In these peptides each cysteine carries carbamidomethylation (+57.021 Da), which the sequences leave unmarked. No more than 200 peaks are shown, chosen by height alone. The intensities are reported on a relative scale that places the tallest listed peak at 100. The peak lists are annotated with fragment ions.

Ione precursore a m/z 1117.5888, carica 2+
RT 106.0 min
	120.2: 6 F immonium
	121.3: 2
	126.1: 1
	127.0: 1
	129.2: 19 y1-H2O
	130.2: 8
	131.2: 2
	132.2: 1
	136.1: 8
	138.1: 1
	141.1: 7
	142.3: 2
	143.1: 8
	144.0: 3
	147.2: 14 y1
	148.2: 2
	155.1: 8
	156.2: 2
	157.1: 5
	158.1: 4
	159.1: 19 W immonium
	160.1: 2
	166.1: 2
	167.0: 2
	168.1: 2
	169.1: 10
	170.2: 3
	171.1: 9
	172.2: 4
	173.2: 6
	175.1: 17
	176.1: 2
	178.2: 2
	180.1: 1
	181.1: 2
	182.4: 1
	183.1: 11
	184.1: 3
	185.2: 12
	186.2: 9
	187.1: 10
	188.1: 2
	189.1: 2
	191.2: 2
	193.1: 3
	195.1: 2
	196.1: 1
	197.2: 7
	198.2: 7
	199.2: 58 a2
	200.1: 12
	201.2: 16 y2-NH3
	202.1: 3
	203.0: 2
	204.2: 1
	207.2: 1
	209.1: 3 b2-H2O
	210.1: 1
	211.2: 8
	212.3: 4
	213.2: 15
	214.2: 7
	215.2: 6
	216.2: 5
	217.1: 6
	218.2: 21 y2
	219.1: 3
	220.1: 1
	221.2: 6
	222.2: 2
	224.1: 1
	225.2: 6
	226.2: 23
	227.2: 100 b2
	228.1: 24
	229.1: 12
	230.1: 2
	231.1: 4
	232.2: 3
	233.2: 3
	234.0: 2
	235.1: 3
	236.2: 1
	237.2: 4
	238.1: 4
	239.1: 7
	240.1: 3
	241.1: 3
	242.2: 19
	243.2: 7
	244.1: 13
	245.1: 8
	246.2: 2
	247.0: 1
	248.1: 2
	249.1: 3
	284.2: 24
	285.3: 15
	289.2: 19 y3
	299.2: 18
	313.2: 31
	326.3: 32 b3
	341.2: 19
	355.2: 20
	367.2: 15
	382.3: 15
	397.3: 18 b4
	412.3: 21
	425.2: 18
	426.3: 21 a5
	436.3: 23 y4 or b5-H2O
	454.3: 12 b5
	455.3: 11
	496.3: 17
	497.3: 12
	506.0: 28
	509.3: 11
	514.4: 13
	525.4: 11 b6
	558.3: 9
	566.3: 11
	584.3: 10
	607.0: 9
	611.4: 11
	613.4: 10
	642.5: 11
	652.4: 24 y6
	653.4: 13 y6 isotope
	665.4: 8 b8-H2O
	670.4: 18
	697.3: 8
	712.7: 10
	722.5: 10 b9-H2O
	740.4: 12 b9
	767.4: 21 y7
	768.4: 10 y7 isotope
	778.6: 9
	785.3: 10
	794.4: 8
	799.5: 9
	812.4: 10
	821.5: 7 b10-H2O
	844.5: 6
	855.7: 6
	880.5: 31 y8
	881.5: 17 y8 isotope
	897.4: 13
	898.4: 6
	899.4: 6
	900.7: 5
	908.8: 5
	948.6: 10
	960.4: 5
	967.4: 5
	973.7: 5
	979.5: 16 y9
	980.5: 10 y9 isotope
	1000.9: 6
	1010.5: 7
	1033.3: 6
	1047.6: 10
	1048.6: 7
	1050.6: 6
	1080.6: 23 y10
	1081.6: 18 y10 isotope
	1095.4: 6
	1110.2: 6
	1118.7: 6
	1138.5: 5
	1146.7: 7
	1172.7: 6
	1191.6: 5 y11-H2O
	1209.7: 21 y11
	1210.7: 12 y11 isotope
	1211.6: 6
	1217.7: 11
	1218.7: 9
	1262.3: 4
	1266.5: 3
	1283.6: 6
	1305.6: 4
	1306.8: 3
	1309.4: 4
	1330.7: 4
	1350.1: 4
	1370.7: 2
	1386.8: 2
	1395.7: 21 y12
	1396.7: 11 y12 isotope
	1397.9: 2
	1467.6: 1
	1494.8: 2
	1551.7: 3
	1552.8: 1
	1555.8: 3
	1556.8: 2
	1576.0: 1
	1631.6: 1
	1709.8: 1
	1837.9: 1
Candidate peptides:
  ILVAGAGTGVWETVLDSEFAAK (99%)
PTMs: none
Molecular formula: C102H160N24O32
Mass error: -0.0 ppm
Intensity explained: 38%
Bond coverage: 16 of 21
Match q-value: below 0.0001
Species: Mycolicibacterium smegmatis

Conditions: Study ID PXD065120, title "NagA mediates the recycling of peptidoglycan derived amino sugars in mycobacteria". The biological material was derived from Mycolicibacterium smegmatis. Sample conditions: material: whole cells; medium: Middlebrook 7H9; time: mid-exponential phase (OD600 0.8); genotype: wild type. The proteins were cleaved with trypsin. Which instrument? Orbitrap Fusion. Fragment masses are of low resolution, good to about 0.5 m/z.